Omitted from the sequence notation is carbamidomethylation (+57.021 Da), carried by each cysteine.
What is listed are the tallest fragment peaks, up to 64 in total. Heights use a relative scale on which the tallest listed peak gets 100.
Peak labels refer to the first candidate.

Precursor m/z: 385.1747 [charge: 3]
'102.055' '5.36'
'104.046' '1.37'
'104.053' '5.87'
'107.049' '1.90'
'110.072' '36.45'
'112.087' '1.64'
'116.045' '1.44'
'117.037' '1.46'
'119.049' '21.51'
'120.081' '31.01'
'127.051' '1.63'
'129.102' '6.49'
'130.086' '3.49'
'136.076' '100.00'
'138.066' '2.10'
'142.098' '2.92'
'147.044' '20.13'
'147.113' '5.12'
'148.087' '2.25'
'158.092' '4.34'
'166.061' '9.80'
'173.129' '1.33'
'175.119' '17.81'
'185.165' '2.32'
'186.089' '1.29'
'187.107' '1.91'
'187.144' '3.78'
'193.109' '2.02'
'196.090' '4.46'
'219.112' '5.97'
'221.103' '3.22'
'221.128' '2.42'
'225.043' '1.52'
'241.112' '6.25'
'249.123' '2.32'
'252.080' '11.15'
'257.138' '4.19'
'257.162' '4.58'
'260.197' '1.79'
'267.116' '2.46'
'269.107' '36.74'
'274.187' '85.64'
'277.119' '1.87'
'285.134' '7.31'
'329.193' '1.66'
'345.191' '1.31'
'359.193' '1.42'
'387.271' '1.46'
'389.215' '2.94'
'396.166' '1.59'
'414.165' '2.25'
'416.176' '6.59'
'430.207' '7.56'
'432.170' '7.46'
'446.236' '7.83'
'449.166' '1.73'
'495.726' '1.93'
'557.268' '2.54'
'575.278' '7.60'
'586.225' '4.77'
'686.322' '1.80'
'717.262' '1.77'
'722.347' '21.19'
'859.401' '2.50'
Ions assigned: y1 175.119, y2 274.187, y3 389.215, y4 446.236, y5 575.278, y6 722.347, y7 859.401, y7^2 430.207, y8^2 495.726, b3 432.170, y1-NH3 158.092, y2-NH3 257.162, y5-H2O 557.268, a2 267.116, internal MH-CO 241.112, internal FE-CO 249.123, internal HF-CO 257.138, internal MH 269.107, internal FE 277.119, internal HF 285.134, internal MHF 416.176, internal FEGD 449.166, E immonium 102.055, M immonium 104.053, H immonium 110.072, R-NH3 immonium 112.087, F immonium 120.081, Y immonium 136.076
Leading candidate: YMHFEGDVR
Estimated probability: 99%
Modified residues: none
Bonds covered: 8 of 8
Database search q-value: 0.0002
Source protein: Galectin (LEG, B9EM33)
Location: 119-127
Observed mass: 1152.502 Da
Order not fixed by the main ion series: none

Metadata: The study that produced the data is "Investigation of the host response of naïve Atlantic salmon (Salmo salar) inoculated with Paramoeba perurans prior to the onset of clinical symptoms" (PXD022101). This one is from Salmo salar. The sample was digested using trypsin. Instrument = Q Exactive; fragmentation = HCD.